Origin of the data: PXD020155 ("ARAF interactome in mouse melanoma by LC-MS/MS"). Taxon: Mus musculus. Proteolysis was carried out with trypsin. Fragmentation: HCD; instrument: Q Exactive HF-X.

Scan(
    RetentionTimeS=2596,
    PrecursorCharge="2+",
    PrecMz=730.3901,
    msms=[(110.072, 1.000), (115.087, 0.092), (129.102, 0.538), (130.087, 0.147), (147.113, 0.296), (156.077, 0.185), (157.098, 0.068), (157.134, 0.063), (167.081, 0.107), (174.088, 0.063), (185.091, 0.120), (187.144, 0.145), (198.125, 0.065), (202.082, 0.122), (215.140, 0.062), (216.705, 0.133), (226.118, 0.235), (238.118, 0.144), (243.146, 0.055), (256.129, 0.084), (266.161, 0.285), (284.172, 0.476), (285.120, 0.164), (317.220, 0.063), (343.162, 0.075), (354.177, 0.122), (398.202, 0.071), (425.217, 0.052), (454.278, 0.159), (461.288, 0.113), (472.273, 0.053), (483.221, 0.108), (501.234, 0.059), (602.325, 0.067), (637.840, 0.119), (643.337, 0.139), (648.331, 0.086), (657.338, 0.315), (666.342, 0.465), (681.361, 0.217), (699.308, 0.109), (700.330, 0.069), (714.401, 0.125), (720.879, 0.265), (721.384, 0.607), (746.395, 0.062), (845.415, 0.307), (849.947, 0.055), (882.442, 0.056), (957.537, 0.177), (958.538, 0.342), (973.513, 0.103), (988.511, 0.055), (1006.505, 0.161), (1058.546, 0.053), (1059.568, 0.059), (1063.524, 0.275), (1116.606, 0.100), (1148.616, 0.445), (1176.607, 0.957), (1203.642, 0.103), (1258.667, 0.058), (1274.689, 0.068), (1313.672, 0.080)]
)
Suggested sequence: ALMRLEYEGLHK (99%)
Monoisotopic mass: 1458.7653 Da
Mass error: +0.2 ppm
Matched intensity: 53%
Cleavages seen: 6 of 11
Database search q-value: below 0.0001
Protein's organism: Mus musculus
Neutral mass: 1458.766 Da
Peak annotations: 147.113 [y1 +K], 284.172 [y2 +H], 454.278 [y4 +GL], 988.511 [y8], 472.273 [b4], 714.401 [b6 +LE], 1006.505 [b8 +YE], 1063.524 [b9 +G], 1176.607 [b10 +L], 1313.672 [b11 +H], 657.338 [b11++], 129.102 [y1-H2O], 130.087 [y1-NH3], 266.161 [y2-H2O], 648.331 [b11-H2O++], 157.134 [a2], 1148.616 [a10], 721.384 [precursor-H2O++], 110.072 [Imm-H]